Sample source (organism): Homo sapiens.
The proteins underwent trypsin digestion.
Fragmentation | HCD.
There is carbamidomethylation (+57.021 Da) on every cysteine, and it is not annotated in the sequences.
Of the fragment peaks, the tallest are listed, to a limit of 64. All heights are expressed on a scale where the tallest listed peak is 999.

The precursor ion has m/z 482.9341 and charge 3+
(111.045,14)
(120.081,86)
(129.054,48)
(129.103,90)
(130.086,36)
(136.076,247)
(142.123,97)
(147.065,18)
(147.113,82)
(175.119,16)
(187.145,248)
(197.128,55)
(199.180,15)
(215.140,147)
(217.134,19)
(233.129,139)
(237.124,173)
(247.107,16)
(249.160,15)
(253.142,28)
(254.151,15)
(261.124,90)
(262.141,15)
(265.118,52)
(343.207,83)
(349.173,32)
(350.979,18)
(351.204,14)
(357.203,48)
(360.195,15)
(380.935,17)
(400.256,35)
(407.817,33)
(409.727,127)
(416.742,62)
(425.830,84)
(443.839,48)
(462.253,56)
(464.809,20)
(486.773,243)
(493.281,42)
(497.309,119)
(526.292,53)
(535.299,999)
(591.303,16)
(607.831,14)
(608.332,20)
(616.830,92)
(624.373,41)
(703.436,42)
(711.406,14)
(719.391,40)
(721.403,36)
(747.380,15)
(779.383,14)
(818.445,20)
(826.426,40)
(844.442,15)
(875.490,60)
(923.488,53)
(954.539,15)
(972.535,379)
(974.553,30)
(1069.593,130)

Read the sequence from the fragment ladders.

Precursor m/z = 482.9341, charge = 3+, neutral mass = 1445.780 Da.

y fragments, read from the C-terminus, starting with one water and one proton (19.018):
y1 147.113: +128.095 = K
y2 262.141: +115.028 = D
y3 349.173: +87.032 = S
y4 462.253: +113.080 = L/I
y5 591.303: +129.050 = E
y6 719.391: +128.088 = K
y ion 875.490: +156.099 = a gap that may be R, or G + V (this step gives no order)
y ion 972.535: +97.045 = P
y ion 1069.593: +97.058 = P
Going from the last y ion to the whole peptide (MH+): 377.19 = a stretch that the mass alone does not identify

Reading, N- to C-terminus: <377.19>PP<156.099>KELSDK (unresolved stretches are given as masses). Mass does not tell L from I, so L stands for either.

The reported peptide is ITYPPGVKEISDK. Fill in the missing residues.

377.19 = ITY (calculated 377.195)
156.099 = GV (calculated 156.090)
The peptide's calculated mass is 1445.777 Da.

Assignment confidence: very high
Annotated peaks: y1-H2O (129.10); y1-NH3 (130.09); Y immonium (136.08); y1 (147.11); a2 (187.15); b2-H2O (197.13); b2 (215.14); internal YP-CO (233.13); internal TY-CO (237.12); internal TY-H2O (247.11); internal PGV (254.15); internal YP (261.12); y2 (262.14); internal TY (265.12); y3 (349.17); internal PPGV (351.20); y10+++ (357.20); y6++ (360.20); y7++ (409.73); y4 (462.25); y9++ (486.77); b9++ (493.28); y10-H2O++ (526.29); y10++ (535.30); y5 (591.30); y11-H2O++ (607.83); y11-H2O++ 13C (608.33); y11++ (616.83); internal PGVKEI (624.37); y6 (719.39); y8 (875.49); y9-H2O (954.54); y9 (972.54); y10 (1069.59)